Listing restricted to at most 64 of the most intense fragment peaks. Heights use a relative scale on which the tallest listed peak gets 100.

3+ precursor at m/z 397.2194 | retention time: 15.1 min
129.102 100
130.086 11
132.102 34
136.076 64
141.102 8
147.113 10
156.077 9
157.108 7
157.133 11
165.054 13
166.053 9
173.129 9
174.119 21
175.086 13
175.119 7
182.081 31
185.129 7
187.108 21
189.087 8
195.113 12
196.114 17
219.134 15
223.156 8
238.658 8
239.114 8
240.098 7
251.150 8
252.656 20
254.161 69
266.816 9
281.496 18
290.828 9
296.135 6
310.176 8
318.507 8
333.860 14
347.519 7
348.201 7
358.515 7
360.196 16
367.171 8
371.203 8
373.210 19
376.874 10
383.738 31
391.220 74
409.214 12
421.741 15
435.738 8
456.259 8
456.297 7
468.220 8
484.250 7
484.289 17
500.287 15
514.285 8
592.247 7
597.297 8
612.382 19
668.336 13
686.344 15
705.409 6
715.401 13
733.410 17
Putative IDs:
* RPHLAGTHTSL (prob. 99%)
Elemental formula: C51H84N18O15 | Monoisotopic mass: 1188.6364 Da | Precursor mass error: +0.0 ppm | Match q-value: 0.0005 | Source protein: Fanconi anemia group M protein (FANCM, Q8IYD8) | Location: 1799-1809 | Measured neutral mass: 1188.636 Da | Stretches of unproven order: R1-P2, A5-T7
Interpreted peaks: y1 at 132.102 | y2 at 219.134 | y7 at 686.344 | b2 at 254.161 | b3 at 391.220 | b3^2 at 196.114 | b4^2 at 252.656 | b7 at 733.410 | b8^2 at 435.738 | y6-H2O at 597.297 | y7-H2O at 668.336 | b3-H2O at 373.210 | b3-H2O^2 at 187.108 | b7-H2O at 715.401 | internal GTH at 296.135 | internal PHL at 348.201 | internal AGTH at 367.171

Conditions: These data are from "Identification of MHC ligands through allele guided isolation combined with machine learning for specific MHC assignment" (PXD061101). This sample is of Homo sapiens origin. Experimental condition: strain: LP-1; material: cell line MHC class I immunopeptides; extract: 35% acetonitrile C18 elution. Note that the peptides were measured with no protease digestion. Recorded with HCD fragmentation (instrument: Q Exactive).